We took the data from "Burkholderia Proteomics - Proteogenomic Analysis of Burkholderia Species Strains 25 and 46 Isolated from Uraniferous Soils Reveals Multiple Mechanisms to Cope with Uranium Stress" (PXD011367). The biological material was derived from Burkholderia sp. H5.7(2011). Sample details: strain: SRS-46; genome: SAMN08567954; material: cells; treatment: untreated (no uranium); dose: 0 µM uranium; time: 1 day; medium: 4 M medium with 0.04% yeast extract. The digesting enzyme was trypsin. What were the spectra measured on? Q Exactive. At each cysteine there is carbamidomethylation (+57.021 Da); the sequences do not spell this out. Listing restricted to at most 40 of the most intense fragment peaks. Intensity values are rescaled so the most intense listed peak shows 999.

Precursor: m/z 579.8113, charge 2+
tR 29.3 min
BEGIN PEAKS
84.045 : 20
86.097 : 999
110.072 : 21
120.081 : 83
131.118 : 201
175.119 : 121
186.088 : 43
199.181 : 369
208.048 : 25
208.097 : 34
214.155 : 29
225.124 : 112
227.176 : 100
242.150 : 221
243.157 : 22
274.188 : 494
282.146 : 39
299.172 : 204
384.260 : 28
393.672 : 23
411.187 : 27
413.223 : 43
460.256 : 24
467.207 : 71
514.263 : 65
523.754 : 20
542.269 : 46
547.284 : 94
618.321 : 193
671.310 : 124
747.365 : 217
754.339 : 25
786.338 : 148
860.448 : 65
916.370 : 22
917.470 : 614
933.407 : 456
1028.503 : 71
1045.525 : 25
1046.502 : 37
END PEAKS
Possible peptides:
1. IQGLEASADVR (0.99)
Mods: none | Molecular formula: C48H83N15O18 | Theoretical neutral mass: 1157.6041 Da | Intensity explained: 65% | Cleavages seen: 9 of 10 | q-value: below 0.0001 | Precursor neutral mass: 1157.608 Da
Matched peaks: E-H2O immonium = 84.045; L/I immonium = 86.097; y1 = 175.119; internal-QG = 186.088; a2 = 214.155; b2-NH3 = 225.124; b2 = 242.150; y2 = 274.188; b3-NH3 = 282.146; b3 = 299.172; y4 = 460.256; y10-H2O²⁺ = 514.263; y5 = 547.284; y6 = 618.321; y7 = 747.365; y8 = 860.448; y9 = 917.470; y10-NH3 = 1028.503; y10 = 1045.525